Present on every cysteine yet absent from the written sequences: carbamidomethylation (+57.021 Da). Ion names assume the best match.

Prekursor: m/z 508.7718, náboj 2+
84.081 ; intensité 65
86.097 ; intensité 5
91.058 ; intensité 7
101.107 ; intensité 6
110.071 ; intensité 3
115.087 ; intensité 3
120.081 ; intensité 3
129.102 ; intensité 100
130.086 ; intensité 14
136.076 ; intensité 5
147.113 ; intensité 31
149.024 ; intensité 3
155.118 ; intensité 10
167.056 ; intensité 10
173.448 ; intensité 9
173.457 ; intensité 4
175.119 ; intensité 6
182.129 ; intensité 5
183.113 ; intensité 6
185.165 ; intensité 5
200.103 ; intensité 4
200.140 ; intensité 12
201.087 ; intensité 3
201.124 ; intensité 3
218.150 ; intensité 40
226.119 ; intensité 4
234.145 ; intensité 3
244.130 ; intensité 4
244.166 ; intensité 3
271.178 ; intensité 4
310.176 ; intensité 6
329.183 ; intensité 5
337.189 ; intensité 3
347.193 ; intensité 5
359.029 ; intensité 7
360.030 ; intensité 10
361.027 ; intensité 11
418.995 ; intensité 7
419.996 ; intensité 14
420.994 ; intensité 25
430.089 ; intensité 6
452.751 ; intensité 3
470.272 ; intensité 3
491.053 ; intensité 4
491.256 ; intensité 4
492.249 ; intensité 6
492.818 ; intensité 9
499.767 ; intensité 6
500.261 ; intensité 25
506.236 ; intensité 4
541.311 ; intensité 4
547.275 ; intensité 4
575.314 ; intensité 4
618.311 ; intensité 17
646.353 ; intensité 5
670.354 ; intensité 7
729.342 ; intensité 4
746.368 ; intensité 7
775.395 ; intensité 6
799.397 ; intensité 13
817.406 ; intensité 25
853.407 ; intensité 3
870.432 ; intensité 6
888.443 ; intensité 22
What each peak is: 129.102 is y1-H2O, 84.081 is K-NH3 immonium, 218.150 is y2, 147.113 is y1, 500.261 is p-NH3 2+, 817.406 is y8, 888.443 is y9, 618.311 is y6, 130.086 is y1-NH3, 799.397 is b8, 200.140 is b2, 670.354 is b7, 746.368 is y7, 870.432 is b9, 183.113 is b2-NH3, 499.767 is p-H2O 2+, 101.107 is a1, 347.193 is y3, 182.129 is b2-H2O, 329.183 is y3-H2O, 271.178 is b3, 547.275 is y5, 200.103 is internal AQ, 729.342 is y7-NH3, 541.311 is b6, 853.407 is b9-NH3, 201.087 is internal AE, 470.272 is b5, 201.124 is y2-NH3
Best candidate: KAAQAAEEAK
Confidence: 0.99
Monoisotopic mass: 1015.5298 Da | Mass error: -0.8 ppm | Share of listed intensity explained: 67% | Backbone bonds with an ion: 9 of 9 | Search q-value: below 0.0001 | Measured neutral mass: 1015.529 Da | Order not fixed by the main ion series: none

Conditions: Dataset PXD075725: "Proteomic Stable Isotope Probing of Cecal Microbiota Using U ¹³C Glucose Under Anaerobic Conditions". Proteomic stable isotope probing was used to identify active members of mouse cecal microbiota that assimilate carbon from glucose. Cecal microbiota were incubated anaerobically in deoxygenated M9 medium with 100% U-13C glucose, and proteins were analysed by metaproteomics to measure 13C incorporation. Recorded for this sample: organism: mouse cecal microbiota; treatment: 100% U-13C glucose labelling; medium: deoxygenated M9 medium with 0.3 g/L sodium thioglycolate; setting: anaerobic incubation. The peptides result from digestion with trypsin. These are HCD spectra acquired on Orbitrap Fusion Lumos.